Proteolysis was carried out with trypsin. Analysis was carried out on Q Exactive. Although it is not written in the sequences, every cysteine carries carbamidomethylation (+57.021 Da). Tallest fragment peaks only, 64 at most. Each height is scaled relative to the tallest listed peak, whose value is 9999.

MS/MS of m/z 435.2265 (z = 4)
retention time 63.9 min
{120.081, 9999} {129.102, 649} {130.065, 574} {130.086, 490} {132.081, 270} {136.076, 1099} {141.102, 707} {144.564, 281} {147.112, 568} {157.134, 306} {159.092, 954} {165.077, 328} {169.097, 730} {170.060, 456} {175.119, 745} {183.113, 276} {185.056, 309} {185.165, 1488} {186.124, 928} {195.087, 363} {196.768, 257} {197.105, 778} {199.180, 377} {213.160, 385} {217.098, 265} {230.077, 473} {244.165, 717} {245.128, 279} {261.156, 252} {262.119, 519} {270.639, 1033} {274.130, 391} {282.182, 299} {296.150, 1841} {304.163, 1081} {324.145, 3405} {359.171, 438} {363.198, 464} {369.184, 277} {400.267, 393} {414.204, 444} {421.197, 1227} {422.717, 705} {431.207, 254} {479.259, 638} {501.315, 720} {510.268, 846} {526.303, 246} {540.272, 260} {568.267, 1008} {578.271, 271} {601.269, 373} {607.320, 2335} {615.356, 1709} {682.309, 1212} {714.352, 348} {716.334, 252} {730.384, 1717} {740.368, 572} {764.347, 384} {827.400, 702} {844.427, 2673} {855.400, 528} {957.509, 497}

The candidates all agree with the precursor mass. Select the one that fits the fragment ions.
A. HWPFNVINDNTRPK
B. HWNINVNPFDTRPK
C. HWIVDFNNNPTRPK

A. The matched b and y ions number 14 for A, 5 for B and 6 for C.

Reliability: 0.99
Peak labels: Imm-F (120.081); y1-H2O (129.102); y1-NH3 (130.086); y1 (147.112); Imm-W (159.092); VI-CO internal (185.165); VI internal (213.160); ND internal (230.077); y2 (244.165); PF internal (245.128); a2 (296.150); b2 (324.145); y3 (400.267); y7-NH3²⁺ (414.204); b3 (421.197); y7²⁺ (422.717); WPF internal (431.207); y8²⁺ (479.259); y4 (501.315); a4 (540.272); b4 (568.267); y5 (615.356); b5 (682.309); y6 (730.384); b6-NH3 (764.347); y7-NH3 (827.400); y7 (844.427); y8 (957.509)
Probably mixed in: GGFPFSTR [z=2] - y1 (175.119); b3 (262.119); b4 (359.171); y3 (363.198); y4 (510.268); y5 (607.320)